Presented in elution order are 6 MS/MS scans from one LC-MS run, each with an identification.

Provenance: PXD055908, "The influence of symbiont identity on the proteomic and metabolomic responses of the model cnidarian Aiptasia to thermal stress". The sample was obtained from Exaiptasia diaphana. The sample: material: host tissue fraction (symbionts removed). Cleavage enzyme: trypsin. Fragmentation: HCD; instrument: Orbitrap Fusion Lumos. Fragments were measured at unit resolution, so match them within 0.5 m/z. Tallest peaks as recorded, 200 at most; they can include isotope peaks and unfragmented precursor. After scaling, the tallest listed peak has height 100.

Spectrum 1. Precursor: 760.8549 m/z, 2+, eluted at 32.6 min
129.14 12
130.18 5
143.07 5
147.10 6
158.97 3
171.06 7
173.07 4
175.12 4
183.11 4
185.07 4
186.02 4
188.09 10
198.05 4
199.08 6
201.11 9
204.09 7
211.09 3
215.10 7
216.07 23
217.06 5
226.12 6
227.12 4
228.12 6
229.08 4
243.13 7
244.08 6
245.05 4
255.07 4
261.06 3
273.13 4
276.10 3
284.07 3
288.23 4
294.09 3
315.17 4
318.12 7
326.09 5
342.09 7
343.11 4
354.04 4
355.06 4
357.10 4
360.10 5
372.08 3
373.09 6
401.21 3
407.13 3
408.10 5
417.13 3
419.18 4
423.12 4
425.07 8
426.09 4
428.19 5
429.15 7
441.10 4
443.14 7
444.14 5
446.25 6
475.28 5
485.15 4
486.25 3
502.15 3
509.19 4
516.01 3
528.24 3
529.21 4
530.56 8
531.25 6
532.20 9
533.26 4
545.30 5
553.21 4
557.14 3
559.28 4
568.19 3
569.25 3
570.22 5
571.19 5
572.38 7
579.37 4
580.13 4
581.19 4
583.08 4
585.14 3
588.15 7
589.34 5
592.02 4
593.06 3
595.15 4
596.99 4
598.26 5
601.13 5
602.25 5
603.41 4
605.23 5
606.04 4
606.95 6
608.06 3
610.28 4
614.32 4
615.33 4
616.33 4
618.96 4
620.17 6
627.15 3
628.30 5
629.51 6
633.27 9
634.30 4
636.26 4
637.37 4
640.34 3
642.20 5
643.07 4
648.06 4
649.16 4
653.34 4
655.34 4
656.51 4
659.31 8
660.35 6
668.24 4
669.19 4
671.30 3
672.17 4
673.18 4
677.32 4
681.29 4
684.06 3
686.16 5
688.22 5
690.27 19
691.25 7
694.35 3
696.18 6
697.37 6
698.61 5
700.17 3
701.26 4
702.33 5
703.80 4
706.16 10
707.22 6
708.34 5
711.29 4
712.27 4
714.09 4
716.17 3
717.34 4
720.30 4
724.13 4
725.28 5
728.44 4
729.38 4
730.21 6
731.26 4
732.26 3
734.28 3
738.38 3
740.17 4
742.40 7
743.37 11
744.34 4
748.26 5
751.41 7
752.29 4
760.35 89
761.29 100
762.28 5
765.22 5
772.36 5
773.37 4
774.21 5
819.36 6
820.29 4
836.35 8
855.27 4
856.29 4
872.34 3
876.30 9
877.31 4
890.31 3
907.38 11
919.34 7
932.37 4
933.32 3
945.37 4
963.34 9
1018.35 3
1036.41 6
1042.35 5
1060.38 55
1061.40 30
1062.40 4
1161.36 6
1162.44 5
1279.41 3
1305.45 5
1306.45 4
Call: NTGSTPSWGTGPSGSK
Confidence in the match: 0.99
Elemental formula: C63H97N19O25
Calculated mass: 1519.6903 Da
Precursor error: +3.3 ppm
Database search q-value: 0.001
From protein: Uncharacterized protein (A0A913Y8D5)
Residues the ladder does not order: N1-T2, G3-S4, P12-S15
Assigned peaks:
* 147.10 = y1
* 475.28 = y5
* 532.20 = y6
* 633.27 = y7
* 690.27 = y8
* 876.30 = y9
* 963.34 = y10
* 1060.38 = y11
* 1161.36 = y12
* 1305.45 = y14
* 216.07 = b2
* 360.10 = b4
* 945.37 = y10-H2O
* 198.05 = b2-H2O
* 199.08 = b2-NH3
* 255.07 = b3-H2O
* 342.09 = b4-H2O
* 443.14 = b5-H2O
* 627.15 = b7-H2O
* 188.09 = a2
* 158.97 = imm. W
* 533.26 = y6+i
* 634.30 = y7+i
* 691.25 = y8+i
* 877.31 = y9+i
* 1061.40 = y11+i
* 1162.44 = y12+i
* 1306.45 = y14+i

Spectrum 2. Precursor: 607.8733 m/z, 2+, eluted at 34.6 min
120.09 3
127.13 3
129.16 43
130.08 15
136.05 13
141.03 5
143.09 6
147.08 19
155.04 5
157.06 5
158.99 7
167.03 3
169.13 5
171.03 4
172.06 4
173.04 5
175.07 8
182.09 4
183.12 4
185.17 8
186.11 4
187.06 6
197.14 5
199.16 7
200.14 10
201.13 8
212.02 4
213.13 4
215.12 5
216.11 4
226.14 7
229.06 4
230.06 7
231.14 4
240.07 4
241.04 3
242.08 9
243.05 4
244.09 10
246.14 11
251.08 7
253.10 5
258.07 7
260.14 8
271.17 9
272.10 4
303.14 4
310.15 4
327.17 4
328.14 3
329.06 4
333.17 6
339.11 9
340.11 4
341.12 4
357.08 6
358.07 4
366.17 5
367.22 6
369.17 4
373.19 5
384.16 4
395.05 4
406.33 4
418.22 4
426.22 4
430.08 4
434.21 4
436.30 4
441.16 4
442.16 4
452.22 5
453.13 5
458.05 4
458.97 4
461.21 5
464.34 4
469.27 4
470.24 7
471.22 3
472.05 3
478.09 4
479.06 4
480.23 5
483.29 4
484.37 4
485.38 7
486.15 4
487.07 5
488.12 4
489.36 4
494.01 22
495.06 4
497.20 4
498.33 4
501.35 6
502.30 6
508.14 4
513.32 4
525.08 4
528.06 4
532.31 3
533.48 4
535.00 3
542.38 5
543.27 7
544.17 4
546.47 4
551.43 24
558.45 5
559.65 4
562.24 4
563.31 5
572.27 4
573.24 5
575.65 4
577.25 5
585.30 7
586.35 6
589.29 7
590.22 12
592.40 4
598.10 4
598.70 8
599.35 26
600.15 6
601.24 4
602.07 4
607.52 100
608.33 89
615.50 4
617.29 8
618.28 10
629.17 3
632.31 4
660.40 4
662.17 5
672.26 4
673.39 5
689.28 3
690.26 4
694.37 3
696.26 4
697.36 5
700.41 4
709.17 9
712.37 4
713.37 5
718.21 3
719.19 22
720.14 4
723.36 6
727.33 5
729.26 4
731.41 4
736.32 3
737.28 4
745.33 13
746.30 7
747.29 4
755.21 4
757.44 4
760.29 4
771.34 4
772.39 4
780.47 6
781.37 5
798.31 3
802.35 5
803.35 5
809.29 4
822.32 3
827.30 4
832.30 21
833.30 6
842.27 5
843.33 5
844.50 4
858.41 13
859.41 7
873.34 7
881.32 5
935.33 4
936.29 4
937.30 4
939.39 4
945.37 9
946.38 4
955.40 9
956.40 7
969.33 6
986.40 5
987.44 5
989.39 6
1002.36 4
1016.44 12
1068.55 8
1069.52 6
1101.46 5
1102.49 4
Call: IDKLKDELLK
Confidence in the match: 0.99
Elemental formula: C55H99N13O17
Calculated mass: 1213.7282 Da
Precursor error: +3.2 ppm
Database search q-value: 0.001
From protein: Uncharacterized protein (A0A913XQA7)
Residues the ladder does not order: none
Assigned peaks:
* 147.08 = y1
* 260.14 = y2
* 373.19 = y3
* 502.30 = y4
* 617.29 = y5
* 745.33 = y6
* 858.41 = y7
* 986.40 = y8
* 494.01 = y8(2+)
* 1101.46 = y9
* 551.43 = y9(2+)
* 229.06 = b2
* 357.08 = b3
* 470.24 = b4
* 713.37 = b6
* 955.40 = b8
* 1068.55 = b9
* 129.16 = y1-H2O
* 339.11 = b3-H2O
* 452.22 = b4-H2O
* 453.13 = b4-NH3
* 329.06 = a3
* 746.30 = y6+i
* 859.41 = y7+i
* 956.40 = b8+i
* 1069.52 = b9+i
* 1102.49 = y9+i

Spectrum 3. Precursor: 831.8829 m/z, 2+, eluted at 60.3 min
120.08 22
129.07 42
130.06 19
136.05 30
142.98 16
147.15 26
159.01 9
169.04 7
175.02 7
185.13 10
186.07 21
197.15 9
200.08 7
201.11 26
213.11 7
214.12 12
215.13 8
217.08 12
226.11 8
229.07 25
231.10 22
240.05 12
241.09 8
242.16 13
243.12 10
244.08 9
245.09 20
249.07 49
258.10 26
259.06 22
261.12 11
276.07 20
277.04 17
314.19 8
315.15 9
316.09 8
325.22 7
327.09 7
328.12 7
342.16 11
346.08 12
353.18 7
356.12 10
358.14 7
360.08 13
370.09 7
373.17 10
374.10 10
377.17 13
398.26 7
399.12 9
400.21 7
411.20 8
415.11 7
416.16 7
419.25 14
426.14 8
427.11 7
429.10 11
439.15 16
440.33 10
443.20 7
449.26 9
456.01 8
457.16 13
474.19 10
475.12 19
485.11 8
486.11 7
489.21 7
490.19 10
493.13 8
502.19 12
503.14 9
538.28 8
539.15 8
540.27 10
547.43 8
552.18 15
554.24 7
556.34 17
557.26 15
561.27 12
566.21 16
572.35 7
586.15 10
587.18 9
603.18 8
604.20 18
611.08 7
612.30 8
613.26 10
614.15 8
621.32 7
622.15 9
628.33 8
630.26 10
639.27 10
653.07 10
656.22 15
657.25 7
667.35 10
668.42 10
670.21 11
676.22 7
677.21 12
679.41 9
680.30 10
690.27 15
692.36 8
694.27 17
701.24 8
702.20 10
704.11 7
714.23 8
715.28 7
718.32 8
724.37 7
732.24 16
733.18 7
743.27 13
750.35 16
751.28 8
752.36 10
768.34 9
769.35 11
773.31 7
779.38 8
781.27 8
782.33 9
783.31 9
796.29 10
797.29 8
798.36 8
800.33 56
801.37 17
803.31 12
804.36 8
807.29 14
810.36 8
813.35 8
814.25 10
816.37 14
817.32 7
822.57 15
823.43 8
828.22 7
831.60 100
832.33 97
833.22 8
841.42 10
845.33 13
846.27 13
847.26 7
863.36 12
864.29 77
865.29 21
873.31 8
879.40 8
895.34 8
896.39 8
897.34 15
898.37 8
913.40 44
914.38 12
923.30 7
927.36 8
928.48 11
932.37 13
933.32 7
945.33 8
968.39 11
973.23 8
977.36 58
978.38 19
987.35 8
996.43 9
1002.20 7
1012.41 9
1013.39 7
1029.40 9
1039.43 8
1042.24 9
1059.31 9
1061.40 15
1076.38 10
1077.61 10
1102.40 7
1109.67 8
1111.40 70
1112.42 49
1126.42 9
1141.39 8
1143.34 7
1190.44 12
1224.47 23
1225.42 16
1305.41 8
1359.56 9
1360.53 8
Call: VEEDEEEIEALTEK
Confidence in the match: 0.90
Elemental formula: C69H111N15O32
Calculated mass: 1661.7520 Da
Precursor error: -0.4 ppm
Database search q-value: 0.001
Residues the ladder does not order: V1-E2
Assigned peaks:
* 147.15 = y1
* 276.07 = y2
* 377.17 = y3
* 490.19 = y4
* 561.27 = y5
* 690.27 = y6
* 803.31 = y7
* 932.37 = y8
* 1061.40 = y9
* 1190.44 = y10
* 229.07 = b2
* 358.14 = b3
* 973.23 = b8
* 1102.40 = b9
* 129.07 = y1-H2O
* 201.11 = a2
* 804.36 = y7+i
* 933.32 = y8+i

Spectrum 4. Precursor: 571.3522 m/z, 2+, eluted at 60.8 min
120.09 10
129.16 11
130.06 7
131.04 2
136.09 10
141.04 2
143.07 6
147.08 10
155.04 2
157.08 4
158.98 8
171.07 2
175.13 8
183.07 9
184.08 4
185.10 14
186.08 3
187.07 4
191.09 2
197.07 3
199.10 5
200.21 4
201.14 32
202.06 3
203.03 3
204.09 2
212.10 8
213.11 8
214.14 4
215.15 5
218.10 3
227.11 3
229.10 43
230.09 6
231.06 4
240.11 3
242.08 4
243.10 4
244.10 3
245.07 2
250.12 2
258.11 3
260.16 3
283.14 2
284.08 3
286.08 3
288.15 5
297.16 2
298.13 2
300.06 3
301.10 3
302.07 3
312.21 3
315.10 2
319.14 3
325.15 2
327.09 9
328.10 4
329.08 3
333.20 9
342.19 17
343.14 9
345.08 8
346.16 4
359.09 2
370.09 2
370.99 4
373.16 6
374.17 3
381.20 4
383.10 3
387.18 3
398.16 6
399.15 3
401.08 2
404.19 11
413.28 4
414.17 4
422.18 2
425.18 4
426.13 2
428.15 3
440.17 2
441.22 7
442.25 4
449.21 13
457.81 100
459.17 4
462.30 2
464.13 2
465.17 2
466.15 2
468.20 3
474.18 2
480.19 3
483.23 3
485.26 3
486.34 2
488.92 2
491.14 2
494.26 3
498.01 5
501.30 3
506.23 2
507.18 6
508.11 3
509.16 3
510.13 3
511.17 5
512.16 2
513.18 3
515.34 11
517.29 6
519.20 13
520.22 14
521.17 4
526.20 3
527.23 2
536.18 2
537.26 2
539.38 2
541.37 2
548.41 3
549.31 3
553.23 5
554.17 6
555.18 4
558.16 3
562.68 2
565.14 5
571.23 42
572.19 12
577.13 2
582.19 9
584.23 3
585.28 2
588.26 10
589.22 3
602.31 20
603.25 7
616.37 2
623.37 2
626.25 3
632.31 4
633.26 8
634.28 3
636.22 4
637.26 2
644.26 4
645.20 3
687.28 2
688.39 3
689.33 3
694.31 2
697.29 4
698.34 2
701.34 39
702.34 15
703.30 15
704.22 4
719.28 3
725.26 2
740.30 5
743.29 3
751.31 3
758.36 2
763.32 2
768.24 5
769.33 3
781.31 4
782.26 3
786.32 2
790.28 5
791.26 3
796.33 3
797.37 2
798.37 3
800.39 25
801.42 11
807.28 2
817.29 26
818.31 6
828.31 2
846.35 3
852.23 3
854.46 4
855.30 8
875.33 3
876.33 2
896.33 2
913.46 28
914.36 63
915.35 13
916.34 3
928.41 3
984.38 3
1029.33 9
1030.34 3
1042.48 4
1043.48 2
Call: VELVVSQVIR
Confidence in the match: 0.99
Elemental formula: C51H92N14O15
Calculated mass: 1140.6867 Da
Precursor error: +2.8 ppm
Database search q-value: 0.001
From protein: MD-2-related lipid-recognition domain-containing protein (A0A913XPE1)
Residues the ladder does not order: V1-E2
Assigned peaks:
* 175.13 = y1
* 288.15 = y2
* 387.18 = y3
* 515.34 = y4
* 602.31 = y5
* 701.34 = y6
* 800.39 = y7
* 913.46 = y8
* 229.10 = b2
* 342.19 = b3
* 441.22 = b4
* 854.46 = b8
* 201.14 = a2
* 413.28 = a4
* 603.25 = y5+i
* 702.34 = y6+i
* 801.42 = y7+i

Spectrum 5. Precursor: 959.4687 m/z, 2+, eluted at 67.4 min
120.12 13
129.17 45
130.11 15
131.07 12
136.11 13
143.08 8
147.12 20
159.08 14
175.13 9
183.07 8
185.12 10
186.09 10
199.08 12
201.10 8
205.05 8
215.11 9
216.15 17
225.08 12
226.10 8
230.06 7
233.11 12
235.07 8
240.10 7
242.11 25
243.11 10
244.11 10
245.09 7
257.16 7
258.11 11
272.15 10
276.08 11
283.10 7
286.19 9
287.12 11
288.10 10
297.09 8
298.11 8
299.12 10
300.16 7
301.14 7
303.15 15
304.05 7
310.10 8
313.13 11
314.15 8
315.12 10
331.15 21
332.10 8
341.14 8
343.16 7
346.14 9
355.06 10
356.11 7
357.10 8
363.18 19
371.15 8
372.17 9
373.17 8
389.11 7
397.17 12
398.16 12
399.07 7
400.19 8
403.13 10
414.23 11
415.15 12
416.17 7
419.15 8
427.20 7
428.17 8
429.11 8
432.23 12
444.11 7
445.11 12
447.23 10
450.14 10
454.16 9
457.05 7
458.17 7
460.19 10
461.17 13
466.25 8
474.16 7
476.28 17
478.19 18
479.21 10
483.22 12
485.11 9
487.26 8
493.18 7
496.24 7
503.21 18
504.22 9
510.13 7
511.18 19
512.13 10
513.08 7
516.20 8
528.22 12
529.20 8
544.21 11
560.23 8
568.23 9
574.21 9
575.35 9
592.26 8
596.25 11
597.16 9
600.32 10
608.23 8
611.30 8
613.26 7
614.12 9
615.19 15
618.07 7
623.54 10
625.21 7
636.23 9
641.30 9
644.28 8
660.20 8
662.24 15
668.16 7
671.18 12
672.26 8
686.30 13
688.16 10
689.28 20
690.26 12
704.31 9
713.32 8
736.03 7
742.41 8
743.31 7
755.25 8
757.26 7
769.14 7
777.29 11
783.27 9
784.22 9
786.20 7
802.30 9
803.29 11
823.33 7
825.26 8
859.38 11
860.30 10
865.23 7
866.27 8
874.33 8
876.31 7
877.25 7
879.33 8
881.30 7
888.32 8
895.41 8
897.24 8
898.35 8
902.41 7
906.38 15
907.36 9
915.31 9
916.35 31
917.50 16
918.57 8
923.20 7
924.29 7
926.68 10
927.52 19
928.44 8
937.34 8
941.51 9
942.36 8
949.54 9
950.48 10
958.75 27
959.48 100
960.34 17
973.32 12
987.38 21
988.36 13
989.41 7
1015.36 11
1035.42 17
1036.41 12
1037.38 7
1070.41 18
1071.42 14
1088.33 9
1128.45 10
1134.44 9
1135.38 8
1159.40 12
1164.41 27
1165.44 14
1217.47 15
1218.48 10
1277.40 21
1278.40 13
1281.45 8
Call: IQGNDILEEEDSVISEK
Confidence in the match: 0.99
Elemental formula: C80H132N20O34
Calculated mass: 1916.9215 Da
Precursor error: +0.7 ppm
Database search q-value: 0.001
From protein: Fibronectin type-III domain-containing protein (A0A913X8C0)
Residues the ladder does not order: I1-Q2, N4-D5
Assigned peaks:
* 147.12 = y1
* 276.08 = y2
* 363.18 = y3
* 476.28 = y4
* 575.35 = y5
* 662.24 = y6
* 777.29 = y7
* 906.38 = y8
* 1035.42 = y9
* 1164.41 = y10
* 1277.40 = y11
* 242.11 = b2
* 299.12 = b3
* 528.22 = b5
* 641.30 = b6
* 258.11 = y2-H2O
* 346.14 = y3-NH3
* 225.08 = b2-NH3
* 511.18 = b5-NH3
* 613.26 = a6
* 950.48 = precursor-H2O(2+)
* 907.36 = y8+i
* 1036.41 = y9+i
* 1165.44 = y10+i
* 1278.40 = y11+i

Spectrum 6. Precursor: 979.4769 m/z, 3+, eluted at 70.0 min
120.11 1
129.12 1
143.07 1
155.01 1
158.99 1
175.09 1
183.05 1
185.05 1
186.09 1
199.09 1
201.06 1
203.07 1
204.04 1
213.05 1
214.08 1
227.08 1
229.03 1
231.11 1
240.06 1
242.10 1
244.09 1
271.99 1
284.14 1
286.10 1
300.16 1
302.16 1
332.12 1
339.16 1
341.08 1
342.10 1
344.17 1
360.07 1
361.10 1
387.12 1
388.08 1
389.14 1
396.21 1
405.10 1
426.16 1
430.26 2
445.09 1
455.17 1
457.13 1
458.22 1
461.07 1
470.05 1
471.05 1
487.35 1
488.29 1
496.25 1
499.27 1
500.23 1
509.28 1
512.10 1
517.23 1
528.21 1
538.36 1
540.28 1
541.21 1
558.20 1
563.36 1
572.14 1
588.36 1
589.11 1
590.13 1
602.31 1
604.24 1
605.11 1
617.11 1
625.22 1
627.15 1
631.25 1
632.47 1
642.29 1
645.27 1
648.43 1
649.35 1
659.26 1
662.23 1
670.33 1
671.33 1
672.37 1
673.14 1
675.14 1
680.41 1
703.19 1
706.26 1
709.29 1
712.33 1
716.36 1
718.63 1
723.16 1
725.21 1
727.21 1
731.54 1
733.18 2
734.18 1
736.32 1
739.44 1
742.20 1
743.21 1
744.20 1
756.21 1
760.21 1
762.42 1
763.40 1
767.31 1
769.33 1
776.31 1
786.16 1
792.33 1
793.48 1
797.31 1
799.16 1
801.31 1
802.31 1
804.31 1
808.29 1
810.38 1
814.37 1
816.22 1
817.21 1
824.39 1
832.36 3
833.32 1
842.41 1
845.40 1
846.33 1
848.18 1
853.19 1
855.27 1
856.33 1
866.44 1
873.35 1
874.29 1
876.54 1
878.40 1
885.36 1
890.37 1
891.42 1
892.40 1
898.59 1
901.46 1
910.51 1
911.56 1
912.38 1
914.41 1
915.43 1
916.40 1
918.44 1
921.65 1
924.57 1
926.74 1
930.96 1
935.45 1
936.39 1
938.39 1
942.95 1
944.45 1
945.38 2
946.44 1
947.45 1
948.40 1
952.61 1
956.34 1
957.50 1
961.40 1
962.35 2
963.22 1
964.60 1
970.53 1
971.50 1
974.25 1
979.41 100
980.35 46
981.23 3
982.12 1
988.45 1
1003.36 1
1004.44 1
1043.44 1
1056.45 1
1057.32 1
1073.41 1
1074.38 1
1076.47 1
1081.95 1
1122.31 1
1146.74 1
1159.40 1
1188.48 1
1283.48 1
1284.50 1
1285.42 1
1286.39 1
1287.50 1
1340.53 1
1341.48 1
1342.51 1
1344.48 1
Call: TEETESTITTTTTAEGPIQIVESSPEGK
Confidence in the match: 0.99
Elemental formula: C122H202N30O53
Calculated mass: 2935.4034 Da
Precursor error: +1.9 ppm
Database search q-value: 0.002
From protein: Lamin (A0A913XHC1)
Residues the ladder does not order: T1-E2, S6-I8, T9-E15, P17-I18, P25-E26, G27-K28
Assigned peaks:
* 204.04 = y2
* 430.26 = y4
* 517.23 = y5
* 604.24 = y6
* 733.18 = y7
* 832.36 = y8
* 945.38 = y9
* 1073.41 = y10
* 1283.48 = y12
* 1340.53 = y13
* 231.11 = b2
* 360.07 = b3
* 461.07 = b4
* 590.13 = b5
* 891.42 = b8
* 129.12 = y1-H2O
* 203.07 = a2
* 332.12 = a3
* 734.18 = y7+i
* 833.32 = y8+i
* 946.44 = y9+i
* 1074.38 = y10+i
* 1341.48 = y13+i